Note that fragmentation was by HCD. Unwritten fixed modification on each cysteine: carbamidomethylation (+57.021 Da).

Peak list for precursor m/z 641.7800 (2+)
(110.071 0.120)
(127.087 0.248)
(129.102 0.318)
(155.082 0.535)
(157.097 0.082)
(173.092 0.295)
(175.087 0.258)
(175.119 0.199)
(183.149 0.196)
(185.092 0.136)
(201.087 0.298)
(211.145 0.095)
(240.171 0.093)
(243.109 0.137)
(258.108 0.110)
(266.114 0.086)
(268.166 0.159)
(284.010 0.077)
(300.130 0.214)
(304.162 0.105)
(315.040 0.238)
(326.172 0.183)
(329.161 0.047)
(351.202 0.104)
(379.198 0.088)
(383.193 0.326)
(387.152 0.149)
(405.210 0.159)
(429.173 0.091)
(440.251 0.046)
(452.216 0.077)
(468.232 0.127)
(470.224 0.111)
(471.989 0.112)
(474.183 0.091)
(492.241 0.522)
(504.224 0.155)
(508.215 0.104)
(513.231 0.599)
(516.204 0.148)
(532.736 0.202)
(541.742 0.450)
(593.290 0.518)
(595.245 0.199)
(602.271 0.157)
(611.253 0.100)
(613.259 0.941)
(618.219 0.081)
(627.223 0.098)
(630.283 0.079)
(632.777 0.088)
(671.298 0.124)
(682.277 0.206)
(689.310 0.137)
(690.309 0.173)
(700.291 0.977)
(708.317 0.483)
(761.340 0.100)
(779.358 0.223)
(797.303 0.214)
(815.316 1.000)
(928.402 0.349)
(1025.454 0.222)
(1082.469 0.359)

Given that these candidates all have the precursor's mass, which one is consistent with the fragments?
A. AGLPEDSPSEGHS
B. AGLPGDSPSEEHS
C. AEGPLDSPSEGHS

Option C.

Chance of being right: 0.99
Identified fragments:
imm(H): 110.071
internal-GP-CO: 127.087
internal-GP: 155.082
internal-SP-CO: 157.097
a2: 173.092
internal-PL-CO: 183.149
internal-SP: 185.092
b2: 201.087
internal-PL: 211.145
y2: 243.109
b3: 258.108
internal-GPL: 268.166
y3: 300.130
internal-PLD: 326.172
internal-GPLD: 383.193
internal-DSPS: 387.152
y4: 429.173
y10-H2O++: 504.224
internal-PSEGH: 508.215
y10++: 513.231
y5: 516.204
y11-H2O++: 532.736
y11++: 541.742
y6-H2O: 595.245
y6: 613.259
p-H2O++: 632.777
y7-H2O: 682.277
y7: 700.291
y8-H2O: 797.303
y8: 815.316
y9: 928.402
y10: 1025.454
y11: 1082.469